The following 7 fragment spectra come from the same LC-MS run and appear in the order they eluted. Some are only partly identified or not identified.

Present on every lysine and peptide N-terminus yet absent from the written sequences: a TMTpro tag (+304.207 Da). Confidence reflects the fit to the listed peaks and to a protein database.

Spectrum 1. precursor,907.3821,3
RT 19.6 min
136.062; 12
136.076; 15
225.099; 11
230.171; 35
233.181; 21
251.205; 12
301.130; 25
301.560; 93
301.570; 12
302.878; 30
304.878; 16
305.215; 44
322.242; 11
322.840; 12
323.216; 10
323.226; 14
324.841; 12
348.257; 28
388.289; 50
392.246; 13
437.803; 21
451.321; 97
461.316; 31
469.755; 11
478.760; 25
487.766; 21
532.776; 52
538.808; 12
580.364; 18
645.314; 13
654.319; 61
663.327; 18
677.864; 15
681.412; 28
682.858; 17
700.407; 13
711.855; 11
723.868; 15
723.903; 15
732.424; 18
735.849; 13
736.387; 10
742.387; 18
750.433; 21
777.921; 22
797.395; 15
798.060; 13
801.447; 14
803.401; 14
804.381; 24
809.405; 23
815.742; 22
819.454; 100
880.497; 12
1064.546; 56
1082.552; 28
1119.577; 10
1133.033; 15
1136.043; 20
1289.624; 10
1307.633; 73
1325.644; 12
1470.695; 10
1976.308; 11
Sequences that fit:
1) RQQYS(ph)DQDYHS(ph)S(ph)TEK 95%
Fragment assignments:
136.062; 12 "unknown"
136.076; 15 "imm. Y"
225.099; 11 "unknown"
230.171; 35 "unknown"
233.181; 21 "unknown"
251.205; 12 "unknown"
301.130; 25 "unknown"
301.560; 93 "unknown"
301.570; 12 "unknown"
302.878; 30 "unknown"
304.878; 16 "unknown"
305.215; 44 "tag ion"
322.242; 11 "unknown"
322.840; 12 "unknown"
323.216; 10 "unknown"
323.226; 14 "unknown"
324.841; 12 "unknown"
348.257; 28 "unknown"
388.289; 50 "unknown"
392.246; 13 "unknown"
437.803; 21 "unknown"
451.321; 97 "y1"
461.316; 31 "b1"
469.755; 11 "unknown"
478.760; 25 "unknown"
487.766; 21 "unknown"
532.776; 52 "b6-H3PO4 2+"
538.808; 12 "unknown"
580.364; 18 "y2"
645.314; 13 "unknown"
654.319; 61 "b8-H3PO4 2+"
663.327; 18 "unknown"
677.864; 15 "unknown"
681.412; 28 "y3"
682.858; 17 "unknown"
700.407; 13 "b3-NH3"
711.855; 11 "unknown"
723.868; 15 "unknown"
723.903; 15 "unknown"
732.424; 18 "unknown"
735.849; 13 "b9-H3PO4 2+"
736.387; 10 "unknown"
742.387; 18 "unknown"
750.433; 21 "y4-H3PO4"
777.921; 22 "unknown"
797.395; 15 "unknown"
798.060; 13 "unknown"
801.447; 14 "unknown"
803.401; 14 "unknown"
804.381; 24 "b10-H3PO4 2+"
809.405; 23 "unknown"
815.742; 22 "unknown"
819.454; 100 "unknown"
880.497; 12 "b4"
1064.546; 56 "b6-H3PO4"
1082.552; 28 "unknown"
1119.577; 10 "unknown"
1133.033; 15 "unknown"
1136.043; 20 "unknown"
1289.624; 10 "unknown"
1307.633; 73 "b8-H3PO4"
1325.644; 12 "unknown"
1470.695; 10 "b9-H3PO4"
1976.308; 11 "unknown"

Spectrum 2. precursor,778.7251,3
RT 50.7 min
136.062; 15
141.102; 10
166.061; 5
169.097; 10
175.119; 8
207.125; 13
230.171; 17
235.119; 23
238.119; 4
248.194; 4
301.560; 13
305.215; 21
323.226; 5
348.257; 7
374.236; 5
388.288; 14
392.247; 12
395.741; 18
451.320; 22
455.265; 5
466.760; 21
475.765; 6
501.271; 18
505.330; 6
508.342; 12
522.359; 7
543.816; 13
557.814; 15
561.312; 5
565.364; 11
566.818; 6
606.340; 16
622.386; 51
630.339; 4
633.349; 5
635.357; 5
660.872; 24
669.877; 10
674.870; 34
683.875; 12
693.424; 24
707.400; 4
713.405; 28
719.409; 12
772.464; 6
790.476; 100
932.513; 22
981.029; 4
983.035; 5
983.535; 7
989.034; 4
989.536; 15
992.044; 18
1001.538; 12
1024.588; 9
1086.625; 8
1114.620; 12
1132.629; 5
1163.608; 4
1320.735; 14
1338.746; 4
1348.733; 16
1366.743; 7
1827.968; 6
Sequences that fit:
1) SLS(ph)RS(ph)NSLPHPAGGGK via the M+1 peak 60%
2) SLS(ph)RSNS(ph)LPHPAGGGK via the M+1 peak 15%
3) SLSRS(ph)NS(ph)LPHPAGGGK via the M+1 peak 10%
4) SLS(ph)RS(ph)N(deam)SLPHPAGGGK 10%
Fragment assignments (top candidate):
136.062; 15 "unknown"
141.102; 10 "unknown"
166.061; 5 "unknown"
169.097; 10 "unknown"
175.119; 8 "unknown"
207.125; 13 "unknown"
230.171; 17 "unknown"
235.119; 23 "unknown"
238.119; 4 "unknown"
248.194; 4 "unknown"
301.560; 13 "unknown"
305.215; 21 "tag ion"
323.226; 5 "unknown"
348.257; 7 "unknown"
374.236; 5 "unknown"
388.288; 14 "unknown"
392.247; 12 "b1"
395.741; 18 "y6 2+"
451.320; 22 "y1"
455.265; 5 "unknown"
466.760; 21 "unknown"
475.765; 6 "unknown"
501.271; 18 "unknown"
505.330; 6 "b2"
508.342; 12 "y2"
522.359; 7 "unknown"
543.816; 13 "unknown"
557.814; 15 "unknown"
561.312; 5 "unknown"
565.364; 11 "y3"
566.818; 6 "unknown"
606.340; 16 "unknown"
622.386; 51 "y4"
630.339; 4 "unknown"
633.349; 5 "unknown"
635.357; 5 "unknown"
660.872; 24 "y11-H2O 2+"
669.877; 10 "y11 2+"
674.870; 34 "unknown"
683.875; 12 "unknown"
693.424; 24 "y5"
707.400; 4 "unknown"
713.405; 28 "unknown"
719.409; 12 "unknown"
772.464; 6 "unknown"
790.476; 100 "y6"
932.513; 22 "unknown"
981.029; 4 "unknown"
983.035; 5 "unknown"
983.535; 7 "unknown"
989.034; 4 "unknown"
989.536; 15 "unknown"
992.044; 18 "unknown"
1001.538; 12 "unknown"
1024.588; 9 "y8"
1086.625; 8 "unknown"
1114.620; 12 "unknown"
1132.629; 5 "unknown"
1163.608; 4 "unknown"
1320.735; 14 "y11-H2O"
1338.746; 4 "y11"
1348.733; 16 "unknown"
1366.743; 7 "unknown"
1827.968; 6 "unknown"

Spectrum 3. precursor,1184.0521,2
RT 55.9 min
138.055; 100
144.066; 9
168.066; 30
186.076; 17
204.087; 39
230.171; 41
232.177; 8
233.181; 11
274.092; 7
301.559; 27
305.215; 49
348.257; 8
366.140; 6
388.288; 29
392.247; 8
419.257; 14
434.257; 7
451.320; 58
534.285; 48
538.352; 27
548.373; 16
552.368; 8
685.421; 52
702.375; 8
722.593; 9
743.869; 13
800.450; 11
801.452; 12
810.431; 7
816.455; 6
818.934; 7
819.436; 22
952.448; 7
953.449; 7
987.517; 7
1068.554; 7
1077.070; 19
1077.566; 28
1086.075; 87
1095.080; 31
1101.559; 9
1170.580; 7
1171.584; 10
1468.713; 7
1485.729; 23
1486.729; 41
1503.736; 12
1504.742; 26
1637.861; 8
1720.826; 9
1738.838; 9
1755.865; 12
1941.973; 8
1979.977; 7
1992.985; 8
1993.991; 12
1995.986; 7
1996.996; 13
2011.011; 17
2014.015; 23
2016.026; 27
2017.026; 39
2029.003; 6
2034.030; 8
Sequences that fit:
1) NDVS(ph)RENST(ph)VDFSK via the M+1 peak 50%
2) NDVS(ph)RENS(ph)TVDFSK via the M+1 peak 45%
The peaks do not settle the modification site.
Fragment assignments (top candidate):
138.055; 100 "unknown"
144.066; 9 "unknown"
168.066; 30 "unknown"
186.076; 17 "unknown"
204.087; 39 "unknown"
230.171; 41 "unknown"
232.177; 8 "unknown"
233.181; 11 "unknown"
274.092; 7 "unknown"
301.559; 27 "unknown"
305.215; 49 "tag ion"
348.257; 8 "unknown"
366.140; 6 "unknown"
388.288; 29 "unknown"
392.247; 8 "unknown"
419.257; 14 "b1"
434.257; 7 "unknown"
451.320; 58 "y1"
534.285; 48 "b2"
538.352; 27 "y2"
548.373; 16 "unknown"
552.368; 8 "unknown"
685.421; 52 "y3"
702.375; 8 "b4-H3PO4"
722.593; 9 "unknown"
743.869; 13 "unknown"
800.450; 11 "y4"
801.452; 12 "y4 isotope"
810.431; 7 "unknown"
816.455; 6 "unknown"
818.934; 7 "unknown"
819.436; 22 "unknown"
952.448; 7 "unknown"
953.449; 7 "unknown"
987.517; 7 "b6-H3PO4"
1068.554; 7 "unknown"
1077.070; 19 "unknown"
1077.566; 28 "unknown"
1086.075; 87 "unknown"
1095.080; 31 "unknown"
1101.559; 9 "b7-H3PO4"
1170.580; 7 "unknown"
1171.584; 10 "unknown"
1468.713; 7 "unknown"
1485.729; 23 "unknown"
1486.729; 41 "unknown"
1503.736; 12 "unknown"
1504.742; 26 "unknown"
1637.861; 8 "unknown"
1720.826; 9 "unknown"
1738.838; 9 "unknown"
1755.865; 12 "unknown"
1941.973; 8 "unknown"
1979.977; 7 "unknown"
1992.985; 8 "unknown"
1993.991; 12 "unknown"
1995.986; 7 "unknown"
1996.996; 13 "unknown"
2011.011; 17 "unknown"
2014.015; 23 "unknown"
2016.026; 27 "unknown"
2017.026; 39 "unknown"
2029.003; 6 "unknown"
2034.030; 8 "unknown"

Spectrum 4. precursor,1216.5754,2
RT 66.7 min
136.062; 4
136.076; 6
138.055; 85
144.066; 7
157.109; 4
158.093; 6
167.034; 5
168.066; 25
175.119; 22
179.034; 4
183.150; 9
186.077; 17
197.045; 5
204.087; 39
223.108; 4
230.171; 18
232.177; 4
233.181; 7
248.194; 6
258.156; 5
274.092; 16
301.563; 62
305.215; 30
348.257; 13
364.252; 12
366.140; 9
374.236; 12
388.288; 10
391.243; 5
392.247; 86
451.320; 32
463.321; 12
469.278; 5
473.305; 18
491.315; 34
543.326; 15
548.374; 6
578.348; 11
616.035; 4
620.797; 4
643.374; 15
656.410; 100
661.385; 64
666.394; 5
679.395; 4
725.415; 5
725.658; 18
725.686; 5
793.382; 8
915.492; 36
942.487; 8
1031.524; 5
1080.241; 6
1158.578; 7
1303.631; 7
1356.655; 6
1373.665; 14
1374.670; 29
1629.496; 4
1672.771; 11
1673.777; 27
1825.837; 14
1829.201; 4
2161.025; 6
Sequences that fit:
1) SVST(ph)PSDAGSQDSGDLGPLTR via the M+1 peak 50%
2) SVSTPS(ph)DAGSQDSGDLGPLTR via the M+1 peak 45%
The peaks do not settle the modification site.
Fragment assignments (top candidate):
136.062; 4 "unknown"
136.076; 6 "unknown"
138.055; 85 "unknown"
144.066; 7 "unknown"
157.109; 4 "y1-H2O"
158.093; 6 "y1-NH3"
167.034; 5 "unknown"
168.066; 25 "unknown"
175.119; 22 "y1"
179.034; 4 "unknown"
183.150; 9 "unknown"
186.077; 17 "unknown"
197.045; 5 "unknown"
204.087; 39 "unknown"
223.108; 4 "unknown"
230.171; 18 "unknown"
232.177; 4 "unknown"
233.181; 7 "unknown"
248.194; 6 "unknown"
258.156; 5 "y2-H2O"
274.092; 16 "unknown"
301.563; 62 "unknown"
305.215; 30 "tag ion"
348.257; 13 "unknown"
364.252; 12 "a1"
366.140; 9 "unknown"
374.236; 12 "unknown"
388.288; 10 "unknown"
391.243; 5 "unknown"
392.247; 86 "b1"
451.320; 32 "unknown"
463.321; 12 "a2"
469.278; 5 "y4-NH3"
473.305; 18 "b2-H2O"
491.315; 34 "b2"
543.326; 15 "y5"
548.374; 6 "unknown"
578.348; 11 "b3"
616.035; 4 "unknown"
620.797; 4 "unknown"
643.374; 15 "unknown"
656.410; 100 "y6"
661.385; 64 "b4-H3PO4"
666.394; 5 "unknown"
679.395; 4 "unknown"
725.415; 5 "unknown"
725.658; 18 "unknown"
725.686; 5 "unknown"
793.382; 8 "unknown"
915.492; 36 "y9"
942.487; 8 "unknown"
1031.524; 5 "unknown"
1080.241; 6 "unknown"
1158.578; 7 "y11"
1303.631; 7 "unknown"
1356.655; 6 "unknown"
1373.665; 14 "y14"
1374.670; 29 "y14 isotope"
1629.496; 4 "unknown"
1672.771; 11 "y17"
1673.777; 27 "y17 isotope"
1825.837; 14 "unknown"
1829.201; 4 "unknown"
2161.025; 6 "unknown"

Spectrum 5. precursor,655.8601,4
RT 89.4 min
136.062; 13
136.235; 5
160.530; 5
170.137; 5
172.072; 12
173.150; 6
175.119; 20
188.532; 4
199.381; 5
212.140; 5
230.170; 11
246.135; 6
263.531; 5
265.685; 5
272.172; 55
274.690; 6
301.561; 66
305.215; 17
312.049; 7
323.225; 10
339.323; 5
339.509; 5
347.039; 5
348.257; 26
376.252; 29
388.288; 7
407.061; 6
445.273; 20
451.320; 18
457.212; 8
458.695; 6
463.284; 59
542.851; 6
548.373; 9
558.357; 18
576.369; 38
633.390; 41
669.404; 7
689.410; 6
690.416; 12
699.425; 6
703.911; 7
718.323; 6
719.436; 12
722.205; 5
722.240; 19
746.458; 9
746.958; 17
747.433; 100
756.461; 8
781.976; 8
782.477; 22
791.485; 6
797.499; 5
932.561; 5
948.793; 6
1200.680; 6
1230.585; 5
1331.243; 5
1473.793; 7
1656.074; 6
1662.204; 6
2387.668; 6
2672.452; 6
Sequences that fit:
1) ASIGNIALS(ph)PSPVRKS(ph)PR via the M+2 peak 40%
2) ASIGNIALSPS(ph)PVRKS(ph)PR via the M+2 peak 35%
3) ASIGNIALS(ph)PS(ph)PVRKSPR via the M+2 peak 15%
The peaks do not settle the modification site.
Fragment assignments (top candidate):
136.062; 13 "unknown"
136.235; 5 "unknown"
160.530; 5 "unknown"
170.137; 5 "unknown"
172.072; 12 "internal GN"
173.150; 6 "unknown"
175.119; 20 "y1"
188.532; 4 "unknown"
199.381; 5 "unknown"
212.140; 5 "unknown"
230.170; 11 "unknown"
246.135; 6 "unknown"
263.531; 5 "unknown"
265.685; 5 "unknown"
272.172; 55 "y2"
274.690; 6 "unknown"
301.561; 66 "unknown"
305.215; 17 "tag ion"
312.049; 7 "unknown"
323.225; 10 "unknown"
339.323; 5 "unknown"
339.509; 5 "unknown"
347.039; 5 "unknown"
348.257; 26 "a1"
376.252; 29 "b1"
388.288; 7 "unknown"
407.061; 6 "unknown"
445.273; 20 "b2-H2O"
451.320; 18 "unknown"
457.212; 8 "unknown"
458.695; 6 "unknown"
463.284; 59 "b2"
542.851; 6 "unknown"
548.373; 9 "a3"
558.357; 18 "b3-H2O"
576.369; 38 "b3"
633.390; 41 "b4"
669.404; 7 "unknown"
689.410; 6 "unknown"
690.416; 12 "unknown"
699.425; 6 "unknown"
703.911; 7 "unknown"
718.323; 6 "unknown"
719.436; 12 "a5"
722.205; 5 "unknown"
722.240; 19 "unknown"
746.458; 9 "unknown"
746.958; 17 "unknown"
747.433; 100 "b5"
756.461; 8 "unknown"
781.976; 8 "unknown"
782.477; 22 "unknown"
791.485; 6 "unknown"
797.499; 5 "unknown"
932.561; 5 "unknown"
948.793; 6 "unknown"
1200.680; 6 "unknown"
1230.585; 5 "unknown"
1331.243; 5 "unknown"
1473.793; 7 "unknown"
1656.074; 6 "unknown"
1662.204; 6 "unknown"
2387.668; 6 "unknown"
2672.452; 6 "unknown"

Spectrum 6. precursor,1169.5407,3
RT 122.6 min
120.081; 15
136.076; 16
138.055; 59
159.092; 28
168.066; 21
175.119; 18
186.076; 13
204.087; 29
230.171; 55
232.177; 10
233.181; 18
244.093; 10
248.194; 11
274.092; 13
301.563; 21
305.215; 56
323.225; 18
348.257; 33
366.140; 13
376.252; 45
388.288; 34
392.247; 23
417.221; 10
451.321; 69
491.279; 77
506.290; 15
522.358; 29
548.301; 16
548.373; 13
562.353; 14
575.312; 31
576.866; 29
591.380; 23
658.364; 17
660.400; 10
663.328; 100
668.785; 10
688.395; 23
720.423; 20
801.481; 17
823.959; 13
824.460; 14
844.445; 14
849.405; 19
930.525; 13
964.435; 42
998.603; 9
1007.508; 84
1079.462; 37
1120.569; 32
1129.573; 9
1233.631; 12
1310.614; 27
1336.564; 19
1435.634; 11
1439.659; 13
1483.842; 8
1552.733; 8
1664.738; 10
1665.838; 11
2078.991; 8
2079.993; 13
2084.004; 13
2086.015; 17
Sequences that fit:
1) ADGDWDDQEVLDYFS(ph)DKES(ph)AK via the M+1 peak 65%
2) ADGDWDDQEVLDY(ph)FSDKES(ph)AK via the M+1 peak 35%
The peaks do not settle the modification site.
Fragment assignments (top candidate):
120.081; 15 "imm. F"
136.076; 16 "imm. Y"
138.055; 59 "unknown"
159.092; 28 "imm. W"
168.066; 21 "unknown"
175.119; 18 "unknown"
186.076; 13 "unknown"
204.087; 29 "unknown"
230.171; 55 "unknown"
232.177; 10 "unknown"
233.181; 18 "unknown"
244.093; 10 "internal DQ"
248.194; 11 "unknown"
274.092; 13 "unknown"
301.563; 21 "unknown"
305.215; 56 "tag ion"
323.225; 18 "unknown"
348.257; 33 "a1"
366.140; 13 "unknown"
376.252; 45 "b1"
388.288; 34 "unknown"
392.247; 23 "unknown"
417.221; 10 "unknown"
451.321; 69 "y1"
491.279; 77 "b2"
506.290; 15 "unknown"
522.358; 29 "y2"
548.301; 16 "b3"
548.373; 13 "unknown"
562.353; 14 "internal KE"
575.312; 31 "unknown"
576.866; 29 "y5-H3PO4 2+"
591.380; 23 "y3-H3PO4"
658.364; 17 "unknown"
660.400; 10 "unknown"
663.328; 100 "b4"
668.785; 10 "unknown"
688.395; 23 "unknown"
720.423; 20 "y4-H3PO4"
801.481; 17 "unknown"
823.959; 13 "unknown"
824.460; 14 "unknown"
844.445; 14 "unknown"
849.405; 19 "b5"
930.525; 13 "unknown"
964.435; 42 "b6"
998.603; 9 "unknown"
1007.508; 84 "unknown"
1079.462; 37 "b7"
1120.569; 32 "unknown"
1129.573; 9 "unknown"
1233.631; 12 "unknown"
1310.614; 27 "unknown"
1336.564; 19 "b9"
1435.634; 11 "b10"
1439.659; 13 "unknown"
1483.842; 8 "unknown"
1552.733; 8 "unknown"
1664.738; 10 "unknown"
1665.838; 11 "unknown"
2078.991; 8 "unknown"
2079.993; 13 "unknown"
2084.004; 13 "unknown"
2086.015; 17 "unknown"

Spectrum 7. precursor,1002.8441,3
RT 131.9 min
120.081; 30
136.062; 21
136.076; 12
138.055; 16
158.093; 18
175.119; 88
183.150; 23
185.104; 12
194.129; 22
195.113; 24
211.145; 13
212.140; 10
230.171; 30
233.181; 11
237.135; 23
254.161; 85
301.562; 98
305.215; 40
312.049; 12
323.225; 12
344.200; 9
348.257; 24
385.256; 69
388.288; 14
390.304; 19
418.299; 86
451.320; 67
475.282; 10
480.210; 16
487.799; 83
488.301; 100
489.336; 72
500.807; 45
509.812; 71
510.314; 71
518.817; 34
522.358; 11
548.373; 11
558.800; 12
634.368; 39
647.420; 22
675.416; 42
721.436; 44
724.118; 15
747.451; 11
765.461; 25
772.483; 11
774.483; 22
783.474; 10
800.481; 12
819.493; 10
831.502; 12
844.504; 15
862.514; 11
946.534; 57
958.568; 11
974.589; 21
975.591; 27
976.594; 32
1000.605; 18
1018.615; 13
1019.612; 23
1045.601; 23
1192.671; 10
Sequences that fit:
1) LAWVGDVFTTT(ph)PTDPRPLTS(ph)PLR via the M+2 peak 35%
2) LAWVGDVFTTTPT(ph)DPRPLTS(ph)PLR via the M+2 peak 20%
3) LAWVGDVFTT(ph)TPTDPRPLTS(ph)PLR via the M+2 peak 15%
4) LAWVGDVFT(ph)TTPTDPRPLTS(ph)PLR via the M+2 peak 15%
The peaks do not settle the modification site.
Fragment assignments (top candidate):
120.081; 30 "imm. F"
136.062; 21 "unknown"
136.076; 12 "unknown"
138.055; 16 "unknown"
158.093; 18 "y1-NH3"
175.119; 88 "y1"
183.150; 23 "unknown"
185.104; 12 "unknown"
194.129; 22 "unknown"
195.113; 24 "unknown"
211.145; 13 "unknown"
212.140; 10 "unknown"
230.171; 30 "unknown"
233.181; 11 "unknown"
237.135; 23 "unknown"
254.161; 85 "unknown"
301.562; 98 "unknown"
305.215; 40 "tag ion"
312.049; 12 "unknown"
323.225; 12 "unknown"
344.200; 9 "unknown"
348.257; 24 "unknown"
385.256; 69 "y3"
388.288; 14 "unknown"
390.304; 19 "a1"
418.299; 86 "b1"
451.320; 67 "unknown"
475.282; 10 "unknown"
480.210; 16 "unknown"
487.799; 83 "unknown"
488.301; 100 "unknown"
489.336; 72 "b2"
500.807; 45 "unknown"
509.812; 71 "y9-H3PO4 2+"
510.314; 71 "y9-H3PO4 2+ isotope"
518.817; 34 "unknown"
522.358; 11 "unknown"
548.373; 11 "unknown"
558.800; 12 "y9 2+"
634.368; 39 "unknown"
647.420; 22 "a3"
675.416; 42 "b3"
721.436; 44 "unknown"
724.118; 15 "unknown"
747.451; 11 "unknown"
765.461; 25 "y7-H3PO4"
772.483; 11 "unknown"
774.483; 22 "b4"
783.474; 10 "unknown"
800.481; 12 "unknown"
819.493; 10 "unknown"
831.502; 12 "b5"
844.504; 15 "unknown"
862.514; 11 "unknown"
946.534; 57 "b6"
958.568; 11 "unknown"
974.589; 21 "unknown"
975.591; 27 "unknown"
976.594; 32 "unknown"
1000.605; 18 "unknown"
1018.615; 13 "y9-H3PO4"
1019.612; 23 "y9-H3PO4 isotope"
1045.601; 23 "b7"
1192.671; 10 "b8"

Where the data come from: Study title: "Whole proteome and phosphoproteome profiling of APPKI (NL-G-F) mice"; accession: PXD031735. The sample was prepared from Mus musculus. Conditions of this sample: material: brain. Digest: trypsin. Setup: Q Exactive HF, HCD.